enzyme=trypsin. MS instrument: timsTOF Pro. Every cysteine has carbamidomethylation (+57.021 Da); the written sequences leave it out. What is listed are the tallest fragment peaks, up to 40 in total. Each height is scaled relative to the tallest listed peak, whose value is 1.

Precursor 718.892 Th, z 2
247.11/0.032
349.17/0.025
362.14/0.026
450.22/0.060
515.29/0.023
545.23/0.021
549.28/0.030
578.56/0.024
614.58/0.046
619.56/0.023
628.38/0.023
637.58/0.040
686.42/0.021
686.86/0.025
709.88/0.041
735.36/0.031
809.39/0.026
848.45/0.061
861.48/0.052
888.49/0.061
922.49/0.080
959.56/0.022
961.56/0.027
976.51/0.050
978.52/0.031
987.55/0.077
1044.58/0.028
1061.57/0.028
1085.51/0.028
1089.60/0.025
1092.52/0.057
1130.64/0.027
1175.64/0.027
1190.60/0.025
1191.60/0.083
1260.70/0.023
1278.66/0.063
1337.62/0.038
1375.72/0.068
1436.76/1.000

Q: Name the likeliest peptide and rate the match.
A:
* SASIRIPYVTSDK	99%

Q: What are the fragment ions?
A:
* 349.17 = y3
* 450.22 = y4
* 515.29 = b5
* 628.38 = b6
* 709.88 = precursor-H2O(2+)
* 809.39 = y7
* 888.49 = b8
* 922.49 = y8
* 959.56 = a9
* 987.55 = b9
* 1061.57 = y9-NH3
* 1175.64 = b11
* 1260.70 = y11-H2O
* 1436.76 = precursor

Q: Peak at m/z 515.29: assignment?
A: Identity of m/z 515.29: b5 - the first 5 residues (SASIR), charge 1+.

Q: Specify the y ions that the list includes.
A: y3, y4, y7 and y8.

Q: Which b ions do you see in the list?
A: b5, b6, b8, b9 and b11.